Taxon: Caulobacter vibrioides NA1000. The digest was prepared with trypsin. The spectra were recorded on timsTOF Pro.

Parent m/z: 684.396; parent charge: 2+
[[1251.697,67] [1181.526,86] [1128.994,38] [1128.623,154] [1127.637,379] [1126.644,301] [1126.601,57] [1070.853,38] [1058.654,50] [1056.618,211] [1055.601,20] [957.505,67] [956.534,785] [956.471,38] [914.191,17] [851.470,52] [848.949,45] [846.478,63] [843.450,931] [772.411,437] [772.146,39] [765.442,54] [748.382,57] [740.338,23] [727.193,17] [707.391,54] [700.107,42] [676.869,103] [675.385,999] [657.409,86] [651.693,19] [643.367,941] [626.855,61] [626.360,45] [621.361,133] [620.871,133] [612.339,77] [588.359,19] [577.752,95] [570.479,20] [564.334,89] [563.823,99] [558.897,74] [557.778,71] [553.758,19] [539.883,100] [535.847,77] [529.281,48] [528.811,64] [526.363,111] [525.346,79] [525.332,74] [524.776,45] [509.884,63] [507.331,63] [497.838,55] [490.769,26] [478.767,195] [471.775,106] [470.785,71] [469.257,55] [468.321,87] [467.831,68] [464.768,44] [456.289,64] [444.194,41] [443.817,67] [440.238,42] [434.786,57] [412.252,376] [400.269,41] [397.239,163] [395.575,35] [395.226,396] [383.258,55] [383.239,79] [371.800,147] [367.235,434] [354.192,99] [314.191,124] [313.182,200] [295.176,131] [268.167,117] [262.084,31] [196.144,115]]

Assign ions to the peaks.
400.27  y3
643.37  y5
772.41  y6
843.45  y7
956.53  y8
478.77  y8++
1055.60  y9
1126.64  y10
563.82  y10++
313.18  b3
412.25  b4
525.35  b5
383.24  y3-NH3
295.18  b3-H2O
395.23  b4-NH3
507.33  b5-H2O
675.39  parent-H2O++
469.26  int(GWKP)

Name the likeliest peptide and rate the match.
QIAVIAEGWKPR [99%]